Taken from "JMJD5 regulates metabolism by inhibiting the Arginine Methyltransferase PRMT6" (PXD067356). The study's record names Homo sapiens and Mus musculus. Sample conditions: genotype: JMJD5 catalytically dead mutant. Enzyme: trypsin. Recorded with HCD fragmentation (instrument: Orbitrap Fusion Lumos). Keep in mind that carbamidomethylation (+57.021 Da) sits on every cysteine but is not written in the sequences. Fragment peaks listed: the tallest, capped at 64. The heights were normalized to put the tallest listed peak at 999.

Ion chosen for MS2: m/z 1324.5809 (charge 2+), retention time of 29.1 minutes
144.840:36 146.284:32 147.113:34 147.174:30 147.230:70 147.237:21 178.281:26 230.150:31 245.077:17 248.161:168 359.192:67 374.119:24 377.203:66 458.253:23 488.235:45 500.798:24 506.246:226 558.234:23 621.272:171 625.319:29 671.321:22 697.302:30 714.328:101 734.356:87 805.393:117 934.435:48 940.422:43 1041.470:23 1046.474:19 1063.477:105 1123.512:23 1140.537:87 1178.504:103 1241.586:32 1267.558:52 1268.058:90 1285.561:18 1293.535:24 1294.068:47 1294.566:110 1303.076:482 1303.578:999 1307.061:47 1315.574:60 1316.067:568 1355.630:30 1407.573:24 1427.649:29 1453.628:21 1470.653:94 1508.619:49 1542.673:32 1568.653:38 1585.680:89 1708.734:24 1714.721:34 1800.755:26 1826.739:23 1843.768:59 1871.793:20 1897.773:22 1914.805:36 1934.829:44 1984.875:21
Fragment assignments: 147.113 = y1 | 248.161 = y2 | 377.203 = y3 | 506.246 = y4 | 621.272 = y5 | 734.356 = y6 | 805.393 = y7 | 934.435 = y8 | 1063.477 = y9 | 1178.504 = y10 | 1293.535 = y11 | 1407.573 = y12 | 1508.619 = y13 | 1708.734 = y15 | 1934.829 = y17 | 1267.558 = y23(2+) | 714.328 = b7 | 940.422 = b9 | 1041.470 = b10 | 1140.537 = b11 | 1241.586 = b12 | 1355.630 = b13 | 1470.653 = b14 | 1585.680 = b15 | 1714.721 = b16 | 1843.768 = b17 | 1914.805 = b18 | 230.150 = y2-H2O | 359.192 = y3-H2O | 488.235 = y4-H2O | 697.302 = b7-NH3 | 1123.512 = b11-NH3 | 1453.628 = b14-NH3 | 1568.653 = b15-NH3 | 1826.739 = b17-NH3 | 1897.773 = b18-NH3 | 1315.574 = precursor-H2O(2+) | 1316.067 = precursor-NH3(2+) | 245.077 = int. DE | 374.119 = int. DEE | 1268.058 = y23(2+) 13C
Plausible peptides:
#1 [+43.0058]-ASNGNARPETVTNDDEEALDEETK 85%
Mods: carbamylation on the N-terminus
Precursor mass error: -0.3 ppm
Matched intensity: 58%
Cleavages seen: 17 of 23
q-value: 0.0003
Protein's organism: Homo sapiens
Order not shown by the fragments: S2-R7, P8-E9